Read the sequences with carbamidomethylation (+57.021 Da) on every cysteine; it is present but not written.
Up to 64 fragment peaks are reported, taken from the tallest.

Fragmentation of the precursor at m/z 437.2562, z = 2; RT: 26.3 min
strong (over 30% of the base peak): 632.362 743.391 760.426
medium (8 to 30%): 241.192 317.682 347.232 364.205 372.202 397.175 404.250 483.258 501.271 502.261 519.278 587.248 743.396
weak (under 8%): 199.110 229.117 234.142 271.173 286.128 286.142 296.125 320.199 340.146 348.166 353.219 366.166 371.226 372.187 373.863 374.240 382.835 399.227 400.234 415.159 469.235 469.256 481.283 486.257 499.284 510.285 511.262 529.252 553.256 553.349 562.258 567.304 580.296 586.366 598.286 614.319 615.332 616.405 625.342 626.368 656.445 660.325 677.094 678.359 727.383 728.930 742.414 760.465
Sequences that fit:
#1 LQLDGLSK - 0.99
Modified residues: none
Elemental formula: C38H68N10O13
Precursor mass error: +1.3 ppm
Matched intensity: 50%
Bonds covered: 6 of 7
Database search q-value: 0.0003
Taxon: Brucella abortus
Measured neutral mass: 872.498 Da
Residues the ladder does not order: S7-K8
Peak annotations:
632.362  y6
760.426  y7
743.391  y7-NH3
519.278  y5
404.250  y4
347.232  y3
372.202  y7-NH3++
501.271  y5-H2O
286.142  internal LDG
234.142  y2
615.332  y6-NH3
229.117  internal LD
742.414  y7-H2O
399.227  internal LDGL

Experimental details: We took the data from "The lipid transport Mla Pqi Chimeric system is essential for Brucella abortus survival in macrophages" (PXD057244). Species of origin: Brucella abortus. Recorded for this sample: material: cell lysate; extract: Strep-tag affinity pull-down of MpcA (MagStrep XT beads). The digesting enzyme was trypsin. The mass spectrometer used for acquisition was timsTOF Pro.